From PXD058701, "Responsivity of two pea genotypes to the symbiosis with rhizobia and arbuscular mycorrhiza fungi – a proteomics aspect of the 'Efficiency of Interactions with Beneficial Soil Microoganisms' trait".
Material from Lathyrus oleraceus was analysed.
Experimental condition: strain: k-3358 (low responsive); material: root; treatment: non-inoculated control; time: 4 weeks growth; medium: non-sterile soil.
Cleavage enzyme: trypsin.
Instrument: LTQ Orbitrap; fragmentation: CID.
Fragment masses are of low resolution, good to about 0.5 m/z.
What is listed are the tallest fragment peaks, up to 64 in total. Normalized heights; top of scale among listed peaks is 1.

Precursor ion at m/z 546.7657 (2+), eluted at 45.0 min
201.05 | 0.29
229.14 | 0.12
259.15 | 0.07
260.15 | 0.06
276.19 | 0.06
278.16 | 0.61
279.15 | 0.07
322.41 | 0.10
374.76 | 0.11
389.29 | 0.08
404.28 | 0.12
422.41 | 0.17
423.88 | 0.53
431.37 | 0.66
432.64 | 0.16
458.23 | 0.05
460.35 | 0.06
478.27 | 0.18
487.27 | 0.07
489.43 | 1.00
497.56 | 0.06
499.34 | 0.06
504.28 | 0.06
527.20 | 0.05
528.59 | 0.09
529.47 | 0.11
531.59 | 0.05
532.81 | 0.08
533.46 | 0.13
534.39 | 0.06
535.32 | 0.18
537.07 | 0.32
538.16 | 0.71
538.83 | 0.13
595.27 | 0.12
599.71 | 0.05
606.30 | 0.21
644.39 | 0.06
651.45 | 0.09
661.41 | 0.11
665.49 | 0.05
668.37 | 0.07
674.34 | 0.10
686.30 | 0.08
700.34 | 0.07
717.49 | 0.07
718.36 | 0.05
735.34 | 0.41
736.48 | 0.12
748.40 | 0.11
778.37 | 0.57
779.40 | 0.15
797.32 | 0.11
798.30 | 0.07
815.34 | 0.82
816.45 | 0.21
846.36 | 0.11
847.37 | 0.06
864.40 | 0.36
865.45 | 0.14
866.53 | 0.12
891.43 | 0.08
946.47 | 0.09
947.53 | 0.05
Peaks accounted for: y2+ at 278.16; y4+ at 478.27; y5+ at 606.30; y6+ at 735.34; y7+ at 864.40; y7++ at 432.64; y8++ at 489.43; b2+ at 229.14; b4+ at 487.27; b6+ at 686.30; b7+ at 815.34; b8+ at 946.47; y4-H2O+ at 460.35; y6-H2O+ at 717.49; y7-H2O+ at 846.36; y7-H2O++ at 423.88; b6-H2O+ at 668.37; b7-H2O+ at 797.32; a2+ at 201.05; precursor-H2O++ at 538.16; y6+ isotope at 736.48; b7+ isotope at 816.45; y7+ isotope at 865.45; b8+ isotope at 947.53
Match: DLEEKAEMK, probability 99%
Mods: none
Molecular formula: C45H77N11O18S
Neutral mass: 1091.517 Da
Stretches of unproven order: none